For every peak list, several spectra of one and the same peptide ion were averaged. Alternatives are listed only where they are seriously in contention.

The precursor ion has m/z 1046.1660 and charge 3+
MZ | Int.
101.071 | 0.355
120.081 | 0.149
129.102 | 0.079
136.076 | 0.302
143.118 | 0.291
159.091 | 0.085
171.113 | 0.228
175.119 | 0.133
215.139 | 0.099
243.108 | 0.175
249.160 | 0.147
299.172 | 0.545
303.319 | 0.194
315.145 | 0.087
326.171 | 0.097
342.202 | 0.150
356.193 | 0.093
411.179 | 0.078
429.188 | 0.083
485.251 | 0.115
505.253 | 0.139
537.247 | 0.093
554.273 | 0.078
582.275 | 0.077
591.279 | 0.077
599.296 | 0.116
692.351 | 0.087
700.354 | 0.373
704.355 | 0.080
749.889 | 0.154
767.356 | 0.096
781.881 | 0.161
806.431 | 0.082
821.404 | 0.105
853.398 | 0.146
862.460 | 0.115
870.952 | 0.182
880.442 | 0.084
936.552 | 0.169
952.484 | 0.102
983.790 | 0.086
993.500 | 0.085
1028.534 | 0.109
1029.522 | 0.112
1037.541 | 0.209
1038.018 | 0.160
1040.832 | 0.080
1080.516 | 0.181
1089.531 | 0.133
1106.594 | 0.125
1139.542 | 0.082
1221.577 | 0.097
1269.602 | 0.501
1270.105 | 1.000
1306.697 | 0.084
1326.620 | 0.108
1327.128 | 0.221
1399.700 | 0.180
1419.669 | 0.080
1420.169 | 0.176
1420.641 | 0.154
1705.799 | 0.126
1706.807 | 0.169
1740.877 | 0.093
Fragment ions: 175.119 y1+, 505.253 y4+, 767.356 y6+, 880.442 y7+, 1080.516 y9+, 1705.799 y14+, 853.398 y14++, 1139.542 y19++, 1269.602 y21++, 1326.620 y22++, 1419.669 y23++, 171.113 b2+, 299.172 b3+, 485.251 b4+, 599.296 b5+, 582.275 b5-NH3+, 143.118 a2+, 429.188 QWN internal, 591.279 PYTTQ internal, 704.355 PYTTQI internal, 101.071 Q immonium, 120.081 F immonium, 136.076 Y immonium, 159.091 W immonium, 1270.105 y21++ isotope, 1327.128 y22++ isotope, 1420.169 y23++ isotope, 1706.807 y14+ isotope
Match: GIQWNPYTTQIEPHDYIAELFDC(cam)VAR - 0.90
Modifications: carbamidomethylation on C23; Cleavages seen: 11 of 25; Source protein: Adenylosuccinate lyase (purB, P0AB89); Location: 238-263

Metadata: The sample originates from Escherichia coli. Fragment ions were generated by HCD.